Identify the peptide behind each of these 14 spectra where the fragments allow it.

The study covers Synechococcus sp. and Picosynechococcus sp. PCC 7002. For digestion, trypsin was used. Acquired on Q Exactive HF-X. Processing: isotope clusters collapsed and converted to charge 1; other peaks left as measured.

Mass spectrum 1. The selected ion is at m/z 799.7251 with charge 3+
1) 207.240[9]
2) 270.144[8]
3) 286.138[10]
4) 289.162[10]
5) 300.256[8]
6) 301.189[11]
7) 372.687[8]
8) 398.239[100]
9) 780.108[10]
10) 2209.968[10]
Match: IGDGC[+57.0215]VIM[+15.9949]M[+15.9949]HALVQDVDIPPGK
Est. probability: 60%
Fragment assignments: 398.239 y4, 301.189 y3, 286.138 b3

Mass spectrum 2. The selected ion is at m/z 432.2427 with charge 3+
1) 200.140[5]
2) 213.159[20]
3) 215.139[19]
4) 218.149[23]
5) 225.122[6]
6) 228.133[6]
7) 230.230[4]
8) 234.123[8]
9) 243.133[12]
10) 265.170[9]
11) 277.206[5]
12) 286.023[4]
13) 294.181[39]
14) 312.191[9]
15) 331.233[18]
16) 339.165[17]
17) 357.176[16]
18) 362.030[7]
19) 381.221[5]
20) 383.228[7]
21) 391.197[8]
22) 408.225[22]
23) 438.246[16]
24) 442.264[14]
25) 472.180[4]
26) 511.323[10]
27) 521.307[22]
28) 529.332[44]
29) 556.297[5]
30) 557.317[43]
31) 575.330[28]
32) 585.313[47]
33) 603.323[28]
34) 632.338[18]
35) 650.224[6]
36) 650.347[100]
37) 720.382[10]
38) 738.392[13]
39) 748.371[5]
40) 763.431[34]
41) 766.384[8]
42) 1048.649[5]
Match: ELRGFYPTLAK
Est. probability: 99%
Fragment assignments: 585.313 b5-H2O, 529.332 y5, 294.181 int. PTL-H2O, 603.323 b5, 575.330 a5, 218.149 y2, 215.139 a2, 331.233 y3, 438.246 b4-H2O, 738.392 a6, 243.133 b2, 511.323 y5-H2O, 265.170 y5++, 312.191 int. PTL, 766.384 b6, 383.228 int. PTLA, 225.122 b2-H2O, 381.221 b3-H2O, 748.371 b6-H2O, 200.140 y2-H2O

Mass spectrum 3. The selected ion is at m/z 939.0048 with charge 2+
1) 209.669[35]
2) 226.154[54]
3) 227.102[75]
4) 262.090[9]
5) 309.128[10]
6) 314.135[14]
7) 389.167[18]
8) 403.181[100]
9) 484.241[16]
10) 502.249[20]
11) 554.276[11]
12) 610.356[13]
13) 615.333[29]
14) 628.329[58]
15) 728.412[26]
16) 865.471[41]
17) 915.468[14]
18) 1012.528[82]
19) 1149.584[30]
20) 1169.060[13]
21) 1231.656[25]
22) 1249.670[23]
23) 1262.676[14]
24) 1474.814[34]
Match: STAELLLHPSSLPKPESA
Est. probability: 90%
Fragment assignments: 403.181 y4, 1012.528 y10, 227.102 int. PE, 628.329 y6, 226.154 int. PK, 865.471 b8, 1474.814 b14, 1149.584 y11, 615.333 b6, 728.412 b7, 1231.656 b12-H2O, 1249.670 b12, 502.249 b5, 389.167 b4, 484.241 b5-H2O, 1262.676 y12, 314.135 int. PES, 915.468 y9, 610.356 int. PSSLPK

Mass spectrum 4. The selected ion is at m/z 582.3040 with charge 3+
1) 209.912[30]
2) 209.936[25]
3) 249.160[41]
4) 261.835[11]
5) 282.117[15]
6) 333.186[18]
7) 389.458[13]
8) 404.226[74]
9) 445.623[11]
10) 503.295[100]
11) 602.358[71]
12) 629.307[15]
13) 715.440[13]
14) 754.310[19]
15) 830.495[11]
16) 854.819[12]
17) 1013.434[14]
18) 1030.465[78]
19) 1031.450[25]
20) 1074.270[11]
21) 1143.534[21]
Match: IYSGHAANTDIVVASAR
Est. probability: 90%
Fragment assignments: 503.295 y5, 1030.465 b10, 404.226 y4, 602.358 y6, 249.160 a2, 1143.534 b11, 333.186 y3, 282.117 int. SGH, 629.307 b6, 1013.434 b10-NH3, 715.440 y7

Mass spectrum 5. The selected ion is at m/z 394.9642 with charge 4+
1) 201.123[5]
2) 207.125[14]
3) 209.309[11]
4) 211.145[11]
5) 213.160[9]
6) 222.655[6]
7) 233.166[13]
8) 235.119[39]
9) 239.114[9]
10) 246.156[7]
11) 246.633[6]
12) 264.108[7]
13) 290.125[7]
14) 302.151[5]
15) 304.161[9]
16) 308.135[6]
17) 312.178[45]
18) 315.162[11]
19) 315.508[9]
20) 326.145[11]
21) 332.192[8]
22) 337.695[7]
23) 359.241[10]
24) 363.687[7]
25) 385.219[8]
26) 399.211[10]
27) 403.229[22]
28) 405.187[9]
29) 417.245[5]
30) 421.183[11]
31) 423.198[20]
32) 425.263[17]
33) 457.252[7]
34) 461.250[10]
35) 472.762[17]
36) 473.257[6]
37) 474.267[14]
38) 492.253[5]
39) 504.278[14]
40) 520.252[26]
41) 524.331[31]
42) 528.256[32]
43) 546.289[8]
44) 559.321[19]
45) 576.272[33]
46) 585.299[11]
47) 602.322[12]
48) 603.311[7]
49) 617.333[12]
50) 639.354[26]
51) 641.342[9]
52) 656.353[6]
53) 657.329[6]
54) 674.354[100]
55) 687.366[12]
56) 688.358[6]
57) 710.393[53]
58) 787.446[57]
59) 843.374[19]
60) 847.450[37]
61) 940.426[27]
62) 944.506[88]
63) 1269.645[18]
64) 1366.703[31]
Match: LFAATESALAQDLAR
Est. probability: 99%
Fragment assignments: 944.506 y9, 403.229 b4, 472.762 y9++, 474.267 y4, 504.278 b5, 233.166 a2, 602.322 y5, 585.299 y5-NH3, 359.241 y3, 385.219 b4-H2O, 332.192 b3, 246.156 y2

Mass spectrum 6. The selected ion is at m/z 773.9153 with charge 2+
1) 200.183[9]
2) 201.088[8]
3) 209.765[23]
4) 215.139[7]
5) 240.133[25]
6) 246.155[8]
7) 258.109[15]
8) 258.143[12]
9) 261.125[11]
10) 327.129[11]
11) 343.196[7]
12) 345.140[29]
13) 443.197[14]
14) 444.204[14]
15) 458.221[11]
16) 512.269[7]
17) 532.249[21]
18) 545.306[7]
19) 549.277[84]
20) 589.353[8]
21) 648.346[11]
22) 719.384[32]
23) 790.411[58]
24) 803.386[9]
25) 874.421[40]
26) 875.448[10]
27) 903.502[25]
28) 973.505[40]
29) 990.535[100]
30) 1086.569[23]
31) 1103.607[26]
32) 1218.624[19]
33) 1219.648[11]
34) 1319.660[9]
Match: VSAADISLAAVPYRN
Est. probability: 99%
Fragment assignments: 990.535 y9, 549.277 y4, 790.411 y7, 973.505 y9-NH3, 719.384 y6, 345.140 int. SAAD, 1103.607 y10, 903.502 y8, 240.133 b3-H2O, 1086.569 y10-NH3, 532.249 y4-NH3, 1218.624 y11, 258.109 int. AAD, 444.204 b5, 258.143 b3, 648.346 y5, 343.196 int. SLAA

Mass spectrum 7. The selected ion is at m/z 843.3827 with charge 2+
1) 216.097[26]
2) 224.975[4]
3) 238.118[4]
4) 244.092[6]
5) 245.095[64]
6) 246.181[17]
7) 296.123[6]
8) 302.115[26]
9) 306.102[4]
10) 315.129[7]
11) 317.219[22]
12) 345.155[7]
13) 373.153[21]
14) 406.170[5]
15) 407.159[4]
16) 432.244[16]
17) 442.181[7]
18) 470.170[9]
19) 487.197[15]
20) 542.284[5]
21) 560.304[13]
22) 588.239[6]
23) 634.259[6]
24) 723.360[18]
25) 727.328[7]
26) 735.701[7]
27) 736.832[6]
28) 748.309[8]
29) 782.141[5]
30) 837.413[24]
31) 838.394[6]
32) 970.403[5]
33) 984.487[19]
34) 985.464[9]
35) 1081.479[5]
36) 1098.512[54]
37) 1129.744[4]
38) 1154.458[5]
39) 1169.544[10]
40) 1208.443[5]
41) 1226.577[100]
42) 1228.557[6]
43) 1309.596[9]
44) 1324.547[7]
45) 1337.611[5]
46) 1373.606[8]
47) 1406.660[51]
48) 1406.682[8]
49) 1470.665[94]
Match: TNPM[+15.9949]GANFNYQDAVK
Est. probability: 99%
Fragment assignments: 1226.577 y11, 1470.665 y13, 245.095 int. PM[+15.9949], 1098.512 y9, 1406.660 y13-CH4SO, 302.115 int. PM[+15.9949]G, 216.097 b2, 837.413 y7, 317.219 y3, 373.153 int. PM[+15.9949]GA, 984.487 y8, 723.360 y6, 246.181 y2, 432.244 y4, 487.197 int. PM[+15.9949]GAN, 560.304 y5, 1169.544 y10, 1373.606 y12, 727.328 y13-NH3++, 442.181 b4-H2O, 315.129 int. QDA, 634.259 int. PM[+15.9949]GANF, 296.123 b3-NH3, 588.239 b6, 244.092 int. QD, 406.170 int. NYQ, 1081.479 y9-NH3, 542.284 y5-H2O

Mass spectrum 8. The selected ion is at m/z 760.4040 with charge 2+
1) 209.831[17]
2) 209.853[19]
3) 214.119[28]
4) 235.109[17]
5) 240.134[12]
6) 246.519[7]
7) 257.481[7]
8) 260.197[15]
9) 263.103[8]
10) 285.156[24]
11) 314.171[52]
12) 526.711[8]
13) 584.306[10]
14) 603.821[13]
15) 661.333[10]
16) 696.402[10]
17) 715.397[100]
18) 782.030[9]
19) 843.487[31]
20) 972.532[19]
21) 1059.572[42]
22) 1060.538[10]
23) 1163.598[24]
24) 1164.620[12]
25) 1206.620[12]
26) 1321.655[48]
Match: VVDFSEKPTGEALK
Est. probability: 99%
Fragment assignments: 715.397 y7, 314.171 b3, 1321.655 y12, 1059.572 y10, 843.487 y8, 972.532 y9, 235.109 int. FS, 260.197 y2, 603.821 y11++, 1206.620 y11, 661.333 y12++, 1060.538 b10, 263.103 int. DF

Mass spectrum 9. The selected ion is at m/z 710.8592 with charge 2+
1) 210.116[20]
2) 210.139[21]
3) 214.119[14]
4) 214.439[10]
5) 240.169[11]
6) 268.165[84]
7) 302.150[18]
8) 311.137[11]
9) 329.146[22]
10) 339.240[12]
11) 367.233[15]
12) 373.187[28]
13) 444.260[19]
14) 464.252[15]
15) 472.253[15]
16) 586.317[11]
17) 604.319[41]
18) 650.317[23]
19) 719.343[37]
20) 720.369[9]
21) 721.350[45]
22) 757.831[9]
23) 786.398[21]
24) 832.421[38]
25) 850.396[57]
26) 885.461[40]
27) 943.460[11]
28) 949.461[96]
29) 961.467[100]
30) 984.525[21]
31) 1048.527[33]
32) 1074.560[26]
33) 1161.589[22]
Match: GFPAVVEAADAM[+15.9949]VK
Est. probability: 99%
Fragment assignments: 949.461 y9, 268.165 int. PAV, 850.396 y8, 721.350 y7, 885.461 y9-CH4SO, 1048.527 y10, 373.187 b4, 650.317 y6, 329.146 int. AADA, 786.398 y8-CH4SO, 444.260 a5, 302.150 b3, 367.233 int. PAVV, 472.253 b5, 464.252 y4, 586.317 y6-CH4SO

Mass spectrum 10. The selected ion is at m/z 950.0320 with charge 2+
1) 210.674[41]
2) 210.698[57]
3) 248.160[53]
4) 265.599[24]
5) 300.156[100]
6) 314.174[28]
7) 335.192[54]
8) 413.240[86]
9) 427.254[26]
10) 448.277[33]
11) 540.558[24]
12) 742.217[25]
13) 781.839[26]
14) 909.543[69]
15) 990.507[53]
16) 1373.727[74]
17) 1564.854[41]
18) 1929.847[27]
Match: VAELIVQRPGETGTLSTK
Est. probability: 90%
Fragment assignments: 300.156 b3, 413.240 b4, 1373.727 y13, 909.543 b8, 335.192 y3, 990.507 y10, 248.160 y2, 1564.854 b15, 448.277 y4, 427.254 int. AELI

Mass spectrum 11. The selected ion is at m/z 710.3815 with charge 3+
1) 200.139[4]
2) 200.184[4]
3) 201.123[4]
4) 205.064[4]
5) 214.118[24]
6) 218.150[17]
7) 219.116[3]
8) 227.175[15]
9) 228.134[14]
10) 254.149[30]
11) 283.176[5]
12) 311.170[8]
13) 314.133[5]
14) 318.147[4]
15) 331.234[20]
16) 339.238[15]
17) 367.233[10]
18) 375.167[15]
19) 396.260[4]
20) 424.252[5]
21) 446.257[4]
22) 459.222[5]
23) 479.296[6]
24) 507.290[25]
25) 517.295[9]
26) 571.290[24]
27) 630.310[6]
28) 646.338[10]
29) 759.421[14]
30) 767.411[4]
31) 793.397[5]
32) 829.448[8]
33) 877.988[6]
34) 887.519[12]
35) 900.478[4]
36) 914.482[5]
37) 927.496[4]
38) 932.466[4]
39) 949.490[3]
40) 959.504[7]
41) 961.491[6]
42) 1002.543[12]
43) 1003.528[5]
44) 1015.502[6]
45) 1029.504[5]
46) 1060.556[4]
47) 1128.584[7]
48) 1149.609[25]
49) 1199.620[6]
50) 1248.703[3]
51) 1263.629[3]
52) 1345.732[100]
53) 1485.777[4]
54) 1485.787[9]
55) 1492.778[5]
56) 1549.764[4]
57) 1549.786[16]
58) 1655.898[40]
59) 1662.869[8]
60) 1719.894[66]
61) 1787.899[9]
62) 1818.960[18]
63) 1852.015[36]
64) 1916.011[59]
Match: NVPVGLGM[+15.9949]PVFDKLEADLAK
Est. probability: 99%
Fragment assignments: 1345.732 y12, 1719.894 y16, 1916.011 y18, 1655.898 y16-CH4SO, 1852.015 y18-CH4SO, 254.149 int. PVG, 1149.609 y10, 214.118 b2, 571.290 int. PVGLGM[+15.9949], 331.234 y3, 1818.960 y17, 218.150 y2, 1549.786 y14, 375.167 int. GLGM[+15.9949], 759.421 y7, 228.134 int. GLG, 887.519 y8, 1002.543 y9, 367.233 int. PVGL, 646.338 y6, 517.295 y5, 1485.787 y14-CH4SO, 1662.869 y15, 311.170 b3, 283.176 a3, 1492.778 y13, 459.222 int. PVFD, 424.252 int. PVGLG, 200.139 y2-H2O, 201.123 y2-NH3, 205.064 int. GM[+15.9949], 318.147 int. LGM[+15.9949], 446.257 y4

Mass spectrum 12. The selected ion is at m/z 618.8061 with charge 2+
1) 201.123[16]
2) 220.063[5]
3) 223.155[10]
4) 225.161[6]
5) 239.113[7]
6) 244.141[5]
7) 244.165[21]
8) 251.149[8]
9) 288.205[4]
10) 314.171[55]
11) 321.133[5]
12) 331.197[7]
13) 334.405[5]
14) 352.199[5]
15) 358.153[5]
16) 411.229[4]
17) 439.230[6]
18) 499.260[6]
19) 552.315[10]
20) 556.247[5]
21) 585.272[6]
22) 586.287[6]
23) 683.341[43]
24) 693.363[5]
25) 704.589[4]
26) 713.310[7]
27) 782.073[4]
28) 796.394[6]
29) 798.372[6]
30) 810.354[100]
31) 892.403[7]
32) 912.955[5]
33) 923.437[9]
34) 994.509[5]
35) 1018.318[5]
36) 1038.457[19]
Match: VVDIPSYQC[+57.0215]R
Est. probability: 90%
Fragment assignments: 810.354 y6, 314.171 b3, 1038.457 y8, 923.437 y7

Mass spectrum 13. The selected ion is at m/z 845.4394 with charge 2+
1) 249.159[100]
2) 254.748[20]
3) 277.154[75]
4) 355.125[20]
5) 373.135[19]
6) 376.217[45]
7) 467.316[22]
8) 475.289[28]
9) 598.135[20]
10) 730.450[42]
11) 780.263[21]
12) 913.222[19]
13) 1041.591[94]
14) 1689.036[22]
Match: YLEENPDVAAIVTQK
Est. probability: 90%
Fragment assignments: 249.159 a2, 1041.591 y10, 277.154 b2, 376.217 y3, 730.450 y7, 475.289 y4, 355.125 int. EEN-H2O, 373.135 int. EEN

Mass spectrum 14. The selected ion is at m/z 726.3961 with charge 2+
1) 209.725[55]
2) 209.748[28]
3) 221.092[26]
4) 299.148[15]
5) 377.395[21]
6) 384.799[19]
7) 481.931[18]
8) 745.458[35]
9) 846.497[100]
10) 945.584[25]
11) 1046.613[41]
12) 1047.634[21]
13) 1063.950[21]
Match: YGGQTVTTGSILVR
Est. probability: 90%
Fragment assignments: 846.497 y8, 1046.613 y10, 745.458 y7, 221.092 b2, 945.584 y9